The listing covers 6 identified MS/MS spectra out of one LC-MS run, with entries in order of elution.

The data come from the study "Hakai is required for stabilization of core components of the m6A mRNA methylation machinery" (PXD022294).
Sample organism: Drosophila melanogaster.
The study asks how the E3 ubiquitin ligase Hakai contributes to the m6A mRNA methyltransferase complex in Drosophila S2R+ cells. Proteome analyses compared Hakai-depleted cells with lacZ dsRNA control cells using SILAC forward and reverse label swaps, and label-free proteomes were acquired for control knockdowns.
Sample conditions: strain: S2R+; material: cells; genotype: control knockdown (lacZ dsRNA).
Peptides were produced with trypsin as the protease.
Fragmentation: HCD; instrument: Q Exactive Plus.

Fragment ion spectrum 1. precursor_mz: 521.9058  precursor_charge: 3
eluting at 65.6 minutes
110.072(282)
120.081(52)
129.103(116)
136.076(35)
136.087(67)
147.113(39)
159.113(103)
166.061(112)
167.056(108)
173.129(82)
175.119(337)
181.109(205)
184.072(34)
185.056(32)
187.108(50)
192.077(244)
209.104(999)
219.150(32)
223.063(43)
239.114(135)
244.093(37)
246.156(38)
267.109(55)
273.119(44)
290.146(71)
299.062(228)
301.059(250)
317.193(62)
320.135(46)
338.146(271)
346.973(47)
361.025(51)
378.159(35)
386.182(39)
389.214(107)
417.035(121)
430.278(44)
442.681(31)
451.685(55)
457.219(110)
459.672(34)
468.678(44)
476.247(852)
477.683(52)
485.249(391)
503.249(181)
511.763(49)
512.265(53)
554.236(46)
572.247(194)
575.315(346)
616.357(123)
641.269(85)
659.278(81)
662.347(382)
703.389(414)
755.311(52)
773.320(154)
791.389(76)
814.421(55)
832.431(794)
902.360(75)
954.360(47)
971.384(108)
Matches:
#1 HTFADSNESVSVDR (0.99)
From protein: Abnormal oocyte (ao, Q9VKM4)
Peak annotations:
y4 476.247
y6 662.347
y5 575.315
y1 175.119
immonium H 110.072
b5 572.247
b7 773.320
b2 239.114
b4 457.219
b9-H2O 971.384
y3 389.214
b6-H2O 641.269
b6 659.278
y7 791.389
b8 902.360
y2 290.146
b8²⁺ 451.685
immonium F 120.081
b7-H2O 755.311
b5-H2O 554.236
y2-NH3 273.119
b3 386.182
b7-H2O²⁺ 378.159
b8-H2O²⁺ 442.681
Further peaks fit a co-eluting peptide: AHESWLAAR/2 at m/z 520.77, with b2 209.104, y2 246.156, y3 317.193, b3 338.146, y4 430.278, y5 616.357, y6 703.389, y7 832.431

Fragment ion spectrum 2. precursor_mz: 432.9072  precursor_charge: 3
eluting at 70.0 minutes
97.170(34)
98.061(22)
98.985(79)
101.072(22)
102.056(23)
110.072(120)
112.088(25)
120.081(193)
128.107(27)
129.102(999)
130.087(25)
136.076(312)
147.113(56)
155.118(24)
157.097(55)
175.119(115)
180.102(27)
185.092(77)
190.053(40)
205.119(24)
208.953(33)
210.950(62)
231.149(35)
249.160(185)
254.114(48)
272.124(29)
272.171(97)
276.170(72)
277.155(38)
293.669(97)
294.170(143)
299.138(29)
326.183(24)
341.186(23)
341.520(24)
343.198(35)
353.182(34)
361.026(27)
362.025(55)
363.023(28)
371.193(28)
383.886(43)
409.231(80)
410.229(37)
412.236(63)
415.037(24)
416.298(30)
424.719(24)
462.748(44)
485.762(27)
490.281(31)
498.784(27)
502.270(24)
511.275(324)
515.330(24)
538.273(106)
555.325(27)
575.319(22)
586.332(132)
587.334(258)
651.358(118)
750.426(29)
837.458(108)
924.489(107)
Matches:
#1 FKPSSVLEHPR (0.99)
From protein: PAX-interacting protein 1 (mu2, Q95RC8)
Peak annotations:
y9²⁺ 511.275
immonium F 120.081
immonium H 110.072
y5 651.358
y1 175.119
y7 837.458
y8 924.489
y4 538.273
y2 272.171
y3 409.231
b2 276.170
int PSS-H2O 254.114
y8²⁺ 462.748
y10³⁺ 383.886
y7-H2O²⁺ 410.229
int PSS 272.124
y6 750.426
int PSSV 371.193
immonium R-NH3 112.088
y3²⁺ 205.119
y9-H2O²⁺ 502.270
y5²⁺ 326.183
y9³⁺ isotope 341.520
y9³⁺ 341.186
immonium E 102.056
y10²⁺ 575.319

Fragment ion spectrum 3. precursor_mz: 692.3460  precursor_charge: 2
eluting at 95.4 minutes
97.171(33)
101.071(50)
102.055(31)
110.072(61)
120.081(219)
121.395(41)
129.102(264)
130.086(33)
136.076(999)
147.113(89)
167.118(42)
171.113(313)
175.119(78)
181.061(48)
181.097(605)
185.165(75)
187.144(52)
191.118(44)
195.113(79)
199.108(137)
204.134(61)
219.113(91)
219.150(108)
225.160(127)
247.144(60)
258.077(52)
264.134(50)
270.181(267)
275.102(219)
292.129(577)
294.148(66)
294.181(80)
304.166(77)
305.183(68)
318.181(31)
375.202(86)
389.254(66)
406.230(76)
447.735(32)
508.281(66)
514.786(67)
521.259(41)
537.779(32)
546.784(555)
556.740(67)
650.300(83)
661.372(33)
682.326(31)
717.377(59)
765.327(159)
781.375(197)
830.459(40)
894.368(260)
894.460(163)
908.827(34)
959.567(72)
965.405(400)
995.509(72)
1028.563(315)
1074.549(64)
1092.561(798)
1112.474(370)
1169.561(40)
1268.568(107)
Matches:
#1 YQPTIGTDTLM(+15.99)K (0.99)
From protein: Nuclear pore complex protein Nup98-Nup96 (Nup98-96, Q9VCH5)
Peak annotations:
immonium Y 136.076
y10 1092.561
int PT-H2O 181.097
b2 292.129
y10²⁺ 546.784
y10-CH4SO 1028.563
y1-H2O 129.102
b2-NH3 275.102
y7 781.375
y8 894.460
int PT 199.108
y1 147.113
y9 995.509
y10-CH4SO²⁺ 514.786
y2 294.148
y4 508.281
y10-H2O 1074.549
y7-CH4SO 717.377
immonium Q 101.071
a2 264.134
y8-CH4SO 830.459
y1-NH3 130.086
y10-H2O²⁺ 537.779
y8²⁺ 447.735
Further peaks fit a co-eluting peptide: IGVFAEDEDTTGK/2 at m/z 691.33, with b2 171.113, y2 204.134, b3 270.181, y3 305.183, y4 406.230, y5 521.259, y6 650.300, y7 765.327, y8 894.368, y9 965.405, y10 1112.474, y12 1268.568

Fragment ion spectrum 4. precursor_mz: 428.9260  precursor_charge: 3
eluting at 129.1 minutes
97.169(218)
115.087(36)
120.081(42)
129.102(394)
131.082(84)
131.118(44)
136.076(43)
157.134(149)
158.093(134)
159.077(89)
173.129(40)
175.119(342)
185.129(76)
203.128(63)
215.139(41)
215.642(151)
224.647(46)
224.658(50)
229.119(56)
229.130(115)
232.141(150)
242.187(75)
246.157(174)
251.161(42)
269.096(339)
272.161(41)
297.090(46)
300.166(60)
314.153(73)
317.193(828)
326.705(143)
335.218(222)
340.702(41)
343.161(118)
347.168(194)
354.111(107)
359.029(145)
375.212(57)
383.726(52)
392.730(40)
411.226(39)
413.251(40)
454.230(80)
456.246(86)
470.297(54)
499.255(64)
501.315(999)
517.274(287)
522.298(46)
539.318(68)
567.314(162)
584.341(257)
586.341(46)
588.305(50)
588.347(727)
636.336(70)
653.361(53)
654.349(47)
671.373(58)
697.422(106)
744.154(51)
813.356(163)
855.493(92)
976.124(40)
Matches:
#1 LKLDNLSALAAR (0.99)
From protein: Spectrin alpha chain (alpha-Spec, P13395)
Peak annotations:
y5 501.315
y3 317.193
y6 588.347
y1 175.119
b5 584.341
y2 246.157
b5-NH3 567.314
y4²⁺ 215.642
int AL-CO 157.134
y1-NH3 158.093
int LDN 343.161
y2-NH3 229.130
b6 697.422
b8 855.493
int SA 159.077
int LDNL 456.246
int SA-CO 131.082
int AL 185.129
b2 242.187
y3-NH3 300.166
int LD 229.119
b4 470.297
b7-H2O²⁺ 383.726
y10²⁺ 522.298
y11²⁺ 586.341
y5²⁺ 251.161
b6-NH3²⁺ 340.702
int LSA 272.161
b7²⁺ 392.730
y4-NH3 413.251

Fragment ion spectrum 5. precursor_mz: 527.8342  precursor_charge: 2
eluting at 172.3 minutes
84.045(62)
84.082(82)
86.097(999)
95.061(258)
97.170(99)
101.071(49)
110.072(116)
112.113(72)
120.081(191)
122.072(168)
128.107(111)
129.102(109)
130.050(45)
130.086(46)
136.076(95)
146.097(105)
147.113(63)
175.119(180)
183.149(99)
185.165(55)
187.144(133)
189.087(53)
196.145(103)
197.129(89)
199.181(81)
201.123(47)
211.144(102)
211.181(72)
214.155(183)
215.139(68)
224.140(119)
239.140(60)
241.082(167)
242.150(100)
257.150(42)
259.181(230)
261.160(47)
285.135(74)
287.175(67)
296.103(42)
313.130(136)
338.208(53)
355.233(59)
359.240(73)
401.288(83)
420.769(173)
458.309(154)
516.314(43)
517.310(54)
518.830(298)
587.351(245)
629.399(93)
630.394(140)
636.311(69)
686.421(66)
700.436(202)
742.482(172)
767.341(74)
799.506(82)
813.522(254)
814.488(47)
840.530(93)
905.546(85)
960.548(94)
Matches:
#1 QLLIEVLAR (0.99)
From protein: Vacuolar protein sorting-associated protein 54 (scat, Q9VLC0)
Peak annotations:
immonium L/I 86.097
p-H2O²⁺ 518.830
y7 813.522
y5 587.351
y6 700.436
a2 214.155
y1 175.119
y4 458.309
b2-H2O 224.140
b2 242.150
y3 359.240
immonium E-H2O 84.045
b3 355.233
b3-NH3 338.208
a1 101.071

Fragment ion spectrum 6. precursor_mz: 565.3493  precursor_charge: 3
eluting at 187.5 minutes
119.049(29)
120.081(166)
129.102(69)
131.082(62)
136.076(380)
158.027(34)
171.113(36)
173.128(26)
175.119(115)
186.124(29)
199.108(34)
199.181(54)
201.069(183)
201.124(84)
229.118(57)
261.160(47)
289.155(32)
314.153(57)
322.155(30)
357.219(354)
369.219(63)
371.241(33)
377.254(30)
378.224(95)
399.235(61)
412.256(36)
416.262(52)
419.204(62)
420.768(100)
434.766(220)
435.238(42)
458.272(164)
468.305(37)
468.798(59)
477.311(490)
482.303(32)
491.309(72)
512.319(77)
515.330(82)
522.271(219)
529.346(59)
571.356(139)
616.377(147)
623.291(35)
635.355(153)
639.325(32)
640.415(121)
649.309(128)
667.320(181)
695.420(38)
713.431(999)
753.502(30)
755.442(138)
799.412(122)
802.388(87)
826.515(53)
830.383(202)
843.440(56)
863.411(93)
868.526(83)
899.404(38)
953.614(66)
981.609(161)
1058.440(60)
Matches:
#1 RLELKDLLPTVLQR (0.99)
Peak annotations:
y6 713.431
y6²⁺ 357.219
b7²⁺ 434.766
b8 981.609
y5 616.377
b6 755.442
b5 640.415
y1 175.119
b6²⁺ 378.224
int TV 201.124
b7 868.526
y4 515.330
b4 512.319
b8²⁺ 491.309
a8 953.614
b6-H2O²⁺ 369.219
b3 399.235
int DL 229.118
y7 826.515
y3 416.262
y6-H2O 695.420
int PT-CO 171.113
int PT 199.108
a3 371.241
b8-H2O²⁺ 482.303
int TV-CO 173.128
Further peaks fit a co-eluting peptide: RDFFTYC(+125.05)LSLM(+15.99)R/3 at m/z 564.93, with y2 322.155, b3 419.204, y3 435.238, y4 522.271, y5 635.355, b5 667.320, b6 830.383, y6 863.411, b7 1058.440